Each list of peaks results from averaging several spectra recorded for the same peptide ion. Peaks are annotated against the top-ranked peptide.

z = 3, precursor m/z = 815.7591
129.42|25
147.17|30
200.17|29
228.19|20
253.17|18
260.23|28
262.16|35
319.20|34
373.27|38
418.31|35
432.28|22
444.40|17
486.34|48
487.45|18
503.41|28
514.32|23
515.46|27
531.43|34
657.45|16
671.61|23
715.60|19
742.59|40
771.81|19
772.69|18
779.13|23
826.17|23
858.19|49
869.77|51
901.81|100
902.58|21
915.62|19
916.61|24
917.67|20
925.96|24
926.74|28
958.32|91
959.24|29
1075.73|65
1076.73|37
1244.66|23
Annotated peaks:
- y1+ +K, 147.17
- y2+ +I, 260.23
- y3+ +L, 373.27
- y4+ +A, 444.40
- y5+ +A, 515.46
- y7+ +GV, 671.61
- y8+ +A, 742.59
- y11+ +PHV, 1075.73
- y15++, 779.13
- y17++ +GT, 858.19
- y18++ +S, 901.81
- y19++ +L, 958.32
- b4+, 418.31
- b5+ +I, 531.43
- b18++, 916.61
- b5-NH3+, 514.32
- a5+, 503.41
- y11+ isotope, 1076.73
Proposed peptide: VGFNILSGTSM[Oxidation]SC[Carbamidomethyl]PHVAGVAALIK
Reliability: 0.99
Mods: oxidation on M11 and carbamidomethylation on C13; Calculated mass: 2444.2556 Da; Explained intensity: 56%; Bonds covered: 14 of 23; Stretches of unproven order: V1-N4, G8-T9, S10-C13, P14-V16

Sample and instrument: The biological material was derived from Zea mays. Fragmentation used: HCD. MS2 resolution: low (0.5 m/z tolerance).